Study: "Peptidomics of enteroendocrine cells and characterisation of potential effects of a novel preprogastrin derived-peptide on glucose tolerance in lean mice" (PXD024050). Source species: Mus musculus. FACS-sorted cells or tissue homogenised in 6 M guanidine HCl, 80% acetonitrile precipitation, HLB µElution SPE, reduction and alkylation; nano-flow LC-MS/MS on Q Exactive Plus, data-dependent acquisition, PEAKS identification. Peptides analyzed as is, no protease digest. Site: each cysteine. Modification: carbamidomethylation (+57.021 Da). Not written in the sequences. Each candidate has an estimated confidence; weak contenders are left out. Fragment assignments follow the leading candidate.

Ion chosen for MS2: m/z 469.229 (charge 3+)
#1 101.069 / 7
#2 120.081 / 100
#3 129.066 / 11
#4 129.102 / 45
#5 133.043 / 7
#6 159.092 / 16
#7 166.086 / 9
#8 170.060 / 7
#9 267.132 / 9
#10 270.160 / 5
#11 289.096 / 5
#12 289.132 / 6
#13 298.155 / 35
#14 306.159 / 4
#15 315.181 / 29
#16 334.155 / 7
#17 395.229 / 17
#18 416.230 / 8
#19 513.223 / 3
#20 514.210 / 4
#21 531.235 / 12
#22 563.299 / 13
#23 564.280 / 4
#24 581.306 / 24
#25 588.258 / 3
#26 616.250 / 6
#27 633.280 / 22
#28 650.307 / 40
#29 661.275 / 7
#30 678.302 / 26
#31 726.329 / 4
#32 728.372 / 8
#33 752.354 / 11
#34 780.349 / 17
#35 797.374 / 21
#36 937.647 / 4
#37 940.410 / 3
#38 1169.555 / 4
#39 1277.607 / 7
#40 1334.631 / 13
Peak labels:
m/z 166.086: y1 +F
m/z 267.132: y2 +T
m/z 395.229: y3 +K
m/z 581.306: y4 +W
m/z 728.372: y5 +F
m/z 1277.607: y9
m/z 1334.631: y10 +G
m/z 129.066: b2 +AG
m/z 289.096: b3 +C
m/z 531.235: b5 +KN
m/z 678.302: b6 +F
m/z 563.299: y4-H2O
m/z 564.280: y4-NH3
m/z 513.223: b5-H2O
m/z 514.210: b5-NH3
m/z 661.275: b6-NH3
m/z 101.069: a2
m/z 650.307: a6
m/z 289.132: internal CK
m/z 306.159: internal FW-CO
m/z 315.181: internal WK
m/z 334.155: internal FW
m/z 416.230: internal WKT
m/z 120.081: Imm-F
m/z 133.043: Imm-C(cam)
m/z 159.092: Imm-W
ID: AGCKNFFWKTF
ID confidence: 99%
Mods: only the fixed ones; Calculated monoisotopic mass: 1404.6649 Da; Share of listed intensity explained: 68%; Cleavages seen: 9 of 10; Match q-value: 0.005; Protein match: Somatostatin (Sst, P60041); Taxon: Mus musculus; Observed mass: 1404.665 Da